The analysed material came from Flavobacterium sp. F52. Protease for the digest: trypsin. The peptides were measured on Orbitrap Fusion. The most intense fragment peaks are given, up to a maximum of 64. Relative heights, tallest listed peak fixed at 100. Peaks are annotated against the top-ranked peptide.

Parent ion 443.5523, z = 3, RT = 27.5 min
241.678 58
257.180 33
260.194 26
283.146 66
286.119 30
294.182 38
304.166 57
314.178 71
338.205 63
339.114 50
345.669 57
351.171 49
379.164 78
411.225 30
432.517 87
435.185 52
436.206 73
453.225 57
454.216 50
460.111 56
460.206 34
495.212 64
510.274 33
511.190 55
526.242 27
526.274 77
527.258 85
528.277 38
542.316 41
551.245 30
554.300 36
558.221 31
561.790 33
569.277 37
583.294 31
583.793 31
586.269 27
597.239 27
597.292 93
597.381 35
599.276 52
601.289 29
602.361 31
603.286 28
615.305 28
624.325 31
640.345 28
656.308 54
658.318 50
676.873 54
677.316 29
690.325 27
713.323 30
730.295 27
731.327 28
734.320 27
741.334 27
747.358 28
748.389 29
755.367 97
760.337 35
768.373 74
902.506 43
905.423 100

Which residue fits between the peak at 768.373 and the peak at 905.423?
The two peaks differ by 137.050; this matches histidine (H), residue mass 137.059.

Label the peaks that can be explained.
411.225 is y3+ | 526.242 is y4+ | 768.373 is y6+ | 905.423 is y7+ | 453.225 is y7++ | 583.294 is y9++ | 690.325 is b5+ | 345.669 is b5++ | 283.146 is a2+ | 583.793 is y9++ iso1

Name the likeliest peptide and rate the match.
YFLHEIDTYK [98%]

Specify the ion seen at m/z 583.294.
At m/z 583.294 the ion is y9++, which denotes the last 9 residues (FLHEIDTYK), charge 2+.